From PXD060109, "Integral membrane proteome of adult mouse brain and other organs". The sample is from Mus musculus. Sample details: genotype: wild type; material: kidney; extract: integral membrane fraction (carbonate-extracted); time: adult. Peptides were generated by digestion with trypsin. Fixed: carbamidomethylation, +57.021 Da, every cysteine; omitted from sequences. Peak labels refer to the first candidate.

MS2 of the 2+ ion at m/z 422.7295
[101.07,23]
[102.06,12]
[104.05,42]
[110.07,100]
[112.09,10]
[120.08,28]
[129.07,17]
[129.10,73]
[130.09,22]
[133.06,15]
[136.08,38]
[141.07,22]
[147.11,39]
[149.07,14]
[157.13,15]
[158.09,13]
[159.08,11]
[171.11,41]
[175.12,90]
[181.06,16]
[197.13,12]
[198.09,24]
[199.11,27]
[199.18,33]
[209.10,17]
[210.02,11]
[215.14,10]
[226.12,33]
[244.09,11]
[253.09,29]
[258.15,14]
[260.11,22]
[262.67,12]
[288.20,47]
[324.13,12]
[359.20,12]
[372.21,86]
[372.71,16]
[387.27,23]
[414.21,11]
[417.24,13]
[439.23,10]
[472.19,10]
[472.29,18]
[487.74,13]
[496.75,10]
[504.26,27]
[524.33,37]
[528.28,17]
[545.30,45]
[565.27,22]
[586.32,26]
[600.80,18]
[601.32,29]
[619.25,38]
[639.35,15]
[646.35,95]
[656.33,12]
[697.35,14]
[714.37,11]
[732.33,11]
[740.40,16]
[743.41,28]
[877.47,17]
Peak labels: 175.12 y1; 288.20 y2; 417.24 y3; 545.30 y4; 646.35 y5; 743.41 y6; 372.21 y6++; 199.11 b2; 158.09 y1-NH3; 528.28 y4-NH3; 171.11 a2; 414.21 precursor-NH3++; 101.07 immonium Q; 102.06 immonium E; 112.09 immonium R-NH3
Likeliest peptide: TPTQELR
P(correct): 99%
Could also be: nothing close
Chemical formula: C35H61N11O13
Calculated mass: 843.4450 Da
Precursor mass error: -0.7 ppm
Observed mass: 843.444 Da